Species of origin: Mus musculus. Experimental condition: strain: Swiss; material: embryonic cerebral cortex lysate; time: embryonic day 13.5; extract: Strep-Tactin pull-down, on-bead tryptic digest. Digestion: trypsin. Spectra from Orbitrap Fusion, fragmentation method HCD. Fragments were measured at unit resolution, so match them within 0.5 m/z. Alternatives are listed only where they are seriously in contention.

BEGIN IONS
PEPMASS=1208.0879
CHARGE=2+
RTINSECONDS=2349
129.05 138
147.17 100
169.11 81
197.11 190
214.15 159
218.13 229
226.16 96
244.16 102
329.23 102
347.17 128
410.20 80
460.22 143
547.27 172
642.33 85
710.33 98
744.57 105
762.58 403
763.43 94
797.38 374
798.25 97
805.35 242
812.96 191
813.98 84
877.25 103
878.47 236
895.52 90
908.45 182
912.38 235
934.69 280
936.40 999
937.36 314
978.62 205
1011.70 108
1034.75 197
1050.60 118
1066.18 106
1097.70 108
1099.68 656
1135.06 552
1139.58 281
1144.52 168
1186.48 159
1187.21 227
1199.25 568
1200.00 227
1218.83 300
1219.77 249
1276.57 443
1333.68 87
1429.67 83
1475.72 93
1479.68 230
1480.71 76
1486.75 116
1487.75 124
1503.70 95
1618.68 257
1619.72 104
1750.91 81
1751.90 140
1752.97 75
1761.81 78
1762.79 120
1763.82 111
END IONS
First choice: GRPVTMYMPKDQVDSYSLEAK
Confidence: 99%
Molecular formula: C105H167N27O34S2 | Cleavages seen: 14 of 20 | Species: Mus musculus | Residues whose order the peaks leave open: G1-R2, P3-V4, T5-M6, P9-D11, Q12-V13
Annotation:
  129.05 y1-H2O
  147.17 y1
  197.11 b2-NH3
  214.15 b2
  218.13 y2
  329.23 y3-H2O
  347.17 y3
  410.20 b4
  460.22 y4
  547.27 y5
  642.33 b6
  710.33 y6
  797.38 y7
  798.25 y7 M+1
  805.35 b7
  878.47 y15-H2O++
  908.45 a8
  912.38 y8
  936.40 b8
  937.36 b8 M+1
  978.62 b17++
  1099.68 b19++
  1135.06 b20++
  1139.58 y10
  1144.52 b10-NH3
  1199.25 p-H2O++
  1276.57 b11
  1475.72 a13
  1479.68 y13
  1480.71 y13 M+1
  1486.75 b13-NH3
  1487.75 b13-NH3 M+1
  1503.70 b13
  1618.68 b14
  1619.72 b14 M+1